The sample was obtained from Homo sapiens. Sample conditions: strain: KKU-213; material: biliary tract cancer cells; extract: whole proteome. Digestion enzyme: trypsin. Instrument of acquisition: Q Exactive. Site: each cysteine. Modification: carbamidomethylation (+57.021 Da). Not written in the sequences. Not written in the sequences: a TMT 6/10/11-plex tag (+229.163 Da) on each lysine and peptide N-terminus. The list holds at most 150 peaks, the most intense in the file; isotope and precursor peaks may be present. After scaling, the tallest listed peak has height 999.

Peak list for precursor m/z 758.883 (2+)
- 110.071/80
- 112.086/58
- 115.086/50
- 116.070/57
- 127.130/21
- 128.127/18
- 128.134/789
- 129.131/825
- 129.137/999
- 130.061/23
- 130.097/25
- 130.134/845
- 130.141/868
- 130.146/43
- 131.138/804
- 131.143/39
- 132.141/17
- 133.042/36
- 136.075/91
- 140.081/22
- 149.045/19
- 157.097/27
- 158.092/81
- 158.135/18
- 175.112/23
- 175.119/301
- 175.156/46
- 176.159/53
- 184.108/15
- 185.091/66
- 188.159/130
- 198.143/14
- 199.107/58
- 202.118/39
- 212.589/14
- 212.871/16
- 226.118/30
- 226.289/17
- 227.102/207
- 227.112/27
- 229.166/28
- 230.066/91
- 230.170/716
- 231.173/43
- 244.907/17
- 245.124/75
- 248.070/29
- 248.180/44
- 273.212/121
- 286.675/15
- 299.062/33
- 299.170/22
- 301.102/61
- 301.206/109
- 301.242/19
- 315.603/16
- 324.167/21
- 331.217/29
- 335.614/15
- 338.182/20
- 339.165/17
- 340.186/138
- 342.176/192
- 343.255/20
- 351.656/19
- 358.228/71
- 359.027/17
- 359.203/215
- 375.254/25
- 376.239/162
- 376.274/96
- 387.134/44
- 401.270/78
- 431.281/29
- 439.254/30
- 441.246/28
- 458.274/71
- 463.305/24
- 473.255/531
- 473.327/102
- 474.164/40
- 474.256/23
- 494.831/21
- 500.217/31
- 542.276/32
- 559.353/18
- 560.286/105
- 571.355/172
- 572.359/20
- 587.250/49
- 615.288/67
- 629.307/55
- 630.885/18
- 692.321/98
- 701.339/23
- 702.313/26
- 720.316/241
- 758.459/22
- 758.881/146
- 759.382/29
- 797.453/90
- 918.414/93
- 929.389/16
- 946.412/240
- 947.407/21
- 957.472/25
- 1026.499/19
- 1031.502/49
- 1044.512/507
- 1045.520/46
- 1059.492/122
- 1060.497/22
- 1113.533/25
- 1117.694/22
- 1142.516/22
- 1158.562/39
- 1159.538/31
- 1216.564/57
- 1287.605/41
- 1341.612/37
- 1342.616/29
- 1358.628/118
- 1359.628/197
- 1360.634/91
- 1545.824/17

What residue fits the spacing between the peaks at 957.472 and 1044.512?
Observed difference: 87.040. Matching residue: serine (S). Residue mass: 87.032.

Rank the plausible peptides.
AGN[Deamidated]SCPELVPSR (prob. 0.99)

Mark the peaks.
112.086,immonium R-NH3
127.130,tag reporter
128.127,tag reporter
128.134,tag reporter
129.131,tag reporter
129.137,tag reporter
130.134,tag reporter
130.141,tag reporter
130.146,tag reporter
131.138,tag reporter
131.143,tag reporter
132.141,tag reporter 13C
133.042,immonium C(cam)
157.097,internal-PS-CO
158.092,y1-NH3
175.119,y1
185.091,internal-PS
199.107,internal-PE-CO
227.102,internal-PE
230.170,intact tag
231.173,intact tag 13C
245.124,y2-NH3
248.070,internal-SC
273.212,a1
301.206,b1
340.186,internal-PEL
342.176,y3-NH3
358.228,b2
359.203,y3
387.134,internal-CPE
439.254,internal-PELV
441.246,y4-NH3
458.274,y4
473.255,b3
474.164,internal-SCPE
474.256,b3 13C
500.217,internal-CPEL
542.276,b4-H2O
560.286,b4
571.355,y5
572.359,y5 13C
692.321,a5
702.313,b5-H2O
720.316,b5
758.881,precursor(2+)
759.382,precursor(2+) 13C
797.453,y7
918.414,a7
929.389,b7-NH3
946.412,b7
947.407,b7 13C
957.472,y8
1026.499,y9-H2O
1031.502,a8
1044.512,y9
1045.520,y9 13C
1059.492,b8
1060.497,b8 13C
1142.516,y10-NH3
1158.562,b9
1159.538,y10
1216.564,y11